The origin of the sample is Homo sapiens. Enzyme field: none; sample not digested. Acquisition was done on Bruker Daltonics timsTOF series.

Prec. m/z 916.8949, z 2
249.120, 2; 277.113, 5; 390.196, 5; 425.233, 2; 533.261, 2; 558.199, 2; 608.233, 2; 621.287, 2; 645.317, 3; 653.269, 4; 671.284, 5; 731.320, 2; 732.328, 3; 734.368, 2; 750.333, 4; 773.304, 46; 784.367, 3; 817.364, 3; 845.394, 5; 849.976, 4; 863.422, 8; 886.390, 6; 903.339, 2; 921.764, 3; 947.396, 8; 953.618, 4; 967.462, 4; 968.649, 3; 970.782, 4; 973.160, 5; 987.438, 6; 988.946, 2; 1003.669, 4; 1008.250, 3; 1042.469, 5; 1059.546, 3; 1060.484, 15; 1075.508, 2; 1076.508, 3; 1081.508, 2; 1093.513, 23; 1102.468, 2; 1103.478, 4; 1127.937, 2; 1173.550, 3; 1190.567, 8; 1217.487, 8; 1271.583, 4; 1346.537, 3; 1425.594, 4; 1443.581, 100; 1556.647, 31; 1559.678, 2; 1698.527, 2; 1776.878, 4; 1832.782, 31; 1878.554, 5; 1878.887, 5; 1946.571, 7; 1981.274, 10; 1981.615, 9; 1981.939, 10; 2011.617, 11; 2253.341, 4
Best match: FELPEDDTIPDEEHF
Conf.: near certain
Alternative assignments: none
Mods: none; Formula: C82H113N17O31; Monoisotopic mass: 1831.7788 Da; Explained intensity: 59%; Backbone bonds with an ion: 8 of 14; Protein: Exportin-2 (CSE1L, P55060); Location: 876-890; Protein's organism: Homo sapiens; Neutral mass: 1831.775 Da; Residues the ladder does not order: F1-E2, P10-F15
Ions assigned: 249.120: a2 | 277.113: b2 | 390.196: b3 | 558.199: internal-PEDDT | 608.233: internal-PDEEH | 671.284: internal-PEDDTI | 731.320: b6 | 773.304: y6 | 886.390: y7 | 947.396: b8 | 987.438: y8 | 1042.469: b9-18 | 1060.484: b9 | 1102.468: y9 | 1217.487: y10 | 1346.537: y11 | 1425.594: y12-18 | 1443.581: y12 | 1556.647: y13 | 1832.782: precursor